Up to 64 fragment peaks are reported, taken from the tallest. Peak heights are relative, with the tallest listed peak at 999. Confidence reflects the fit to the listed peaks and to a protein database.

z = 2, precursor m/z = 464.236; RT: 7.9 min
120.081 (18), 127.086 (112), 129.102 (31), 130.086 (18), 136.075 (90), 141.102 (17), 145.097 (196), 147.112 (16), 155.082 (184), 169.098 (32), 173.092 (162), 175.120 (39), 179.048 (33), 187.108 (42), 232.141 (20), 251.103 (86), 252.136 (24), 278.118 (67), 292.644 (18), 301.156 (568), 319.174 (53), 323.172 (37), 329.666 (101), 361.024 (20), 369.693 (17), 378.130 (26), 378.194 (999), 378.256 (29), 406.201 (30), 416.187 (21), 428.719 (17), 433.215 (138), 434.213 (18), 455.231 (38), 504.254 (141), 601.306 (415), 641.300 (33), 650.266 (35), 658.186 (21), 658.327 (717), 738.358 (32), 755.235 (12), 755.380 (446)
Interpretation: ATPGPANSGR
Estimated probability: 99%
Formula: C37H62N14O14 | Calculated mass: 926.4570 Da | Backbone bonds with an ion: 9 of 9 | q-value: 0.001 | Termini: one end was not made by the enzyme
Peak labels:
120.081 18 n/a
127.086 112 n/a
129.102 31 n/a
130.086 18 n/a
136.075 90 n/a
141.102 17 internal PA-CO
145.097 196 a2
147.112 16 n/a
155.082 184 b2-H2O
169.098 32 internal PA
173.092 162 b2
175.120 39 y1
179.048 33 n/a
187.108 42 n/a
232.141 20 y2
251.103 86 n/a
252.136 24 b3-H2O
278.118 67 n/a
292.644 18 y6-NH3²⁺
301.156 568 y6²⁺
319.174 53 y3
323.172 37 internal PGPA
329.666 101 y7²⁺
361.024 20 n/a
369.693 17 n/a
378.130 26 n/a
378.194 999 y8²⁺
378.256 29 n/a
406.201 30 n/a
416.187 21 y4-NH3
428.719 17 y9²⁺
433.215 138 y4
434.213 18 n/a
455.231 38 prec-H2O²⁺
504.254 141 y5
601.306 415 y6
641.300 33 y7-NH3
650.266 35 n/a
658.186 21 n/a
658.327 717 y7
738.358 32 y8-NH3
755.235 12 n/a
755.380 446 y8

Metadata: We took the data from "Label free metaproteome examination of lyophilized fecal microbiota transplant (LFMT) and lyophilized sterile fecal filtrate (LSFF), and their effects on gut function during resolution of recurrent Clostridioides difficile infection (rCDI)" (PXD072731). Taxonomy: Homo sapiens. Digestion was done with trypsin. The peptide ions were fragmented by HCD; the mass spectrometer was Orbitrap Exploris 480.